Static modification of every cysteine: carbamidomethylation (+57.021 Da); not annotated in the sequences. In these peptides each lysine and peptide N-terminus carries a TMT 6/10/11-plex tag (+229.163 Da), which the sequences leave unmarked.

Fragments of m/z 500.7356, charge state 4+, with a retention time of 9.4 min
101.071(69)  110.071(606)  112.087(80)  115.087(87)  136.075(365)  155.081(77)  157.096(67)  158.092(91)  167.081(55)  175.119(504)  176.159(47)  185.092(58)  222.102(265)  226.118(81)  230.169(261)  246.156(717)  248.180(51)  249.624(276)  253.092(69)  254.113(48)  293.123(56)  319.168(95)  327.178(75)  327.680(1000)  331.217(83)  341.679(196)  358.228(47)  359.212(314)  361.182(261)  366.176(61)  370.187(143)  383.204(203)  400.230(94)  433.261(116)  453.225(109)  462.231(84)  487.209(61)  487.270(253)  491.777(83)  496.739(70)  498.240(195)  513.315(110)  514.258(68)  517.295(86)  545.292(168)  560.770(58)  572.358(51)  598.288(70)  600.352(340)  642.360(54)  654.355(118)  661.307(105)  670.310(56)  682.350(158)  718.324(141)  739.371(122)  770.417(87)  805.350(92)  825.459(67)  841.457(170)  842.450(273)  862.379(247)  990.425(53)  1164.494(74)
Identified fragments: 246.156 -> y2; 110.071 -> H immonium; 175.119 -> y1; 136.075 -> Y immonium; 359.212 -> b1; 249.624 -> y4 2+; 361.182 -> y3; 230.169 -> whole tag; 862.379 -> y8; 341.679 -> b3 2+; 498.240 -> y4; 545.292 -> b2; 682.350 -> b3; 370.187 -> b4 2+; 718.324 -> y6; 739.371 -> b4; 654.355 -> a3; 453.225 -> b6-H2O 2+; 661.307 -> y5; 805.350 -> y7; 158.092 -> y1-NH3; 517.295 -> a2; 462.231 -> b6 2+; 331.217 -> a1; 112.087 -> R-NH3 immonium; 155.081 -> int. GP; 1164.494 -> y11; 598.288 -> b9 2+; 496.739 -> b7-H2O 2+; 101.071 -> Q immonium; 253.092 -> int. HD; 157.096 -> int. PS-CO; 487.209 -> y9-NH3 2+; 560.770 -> b8-H2O 2+; 185.092 -> int. PS; 670.310 -> b11 2+; 167.081 -> int. PS-H2O
Top hit: EWHGPSSQGSGYHDAR
Confidence: 0.99
Mods: only the fixed ones; Calculated mass: 1998.9135 Da; Mass error: -0.1 ppm; Intensity explained: 62%; Bonds covered: 14 of 15; From protein: SAFB-like transcription modulator (SLTM, A0A8V0ZSL6); Protein positions: 969-984; Taxon: Gallus gallus; Measured neutral mass: 1998.913 Da; Order not shown by the fragments: S7-Q8

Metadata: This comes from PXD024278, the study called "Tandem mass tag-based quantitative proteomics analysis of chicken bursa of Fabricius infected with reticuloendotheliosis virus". The sample originates from Gallus gallus. Recorded for this sample: strain: specific-pathogen-free chicken; material: bursa of Fabricius; fraction: 5. Proteins were proteolysed with trypsin. Acquisition details: instrument Q Exactive Plus, fragmentation HCD.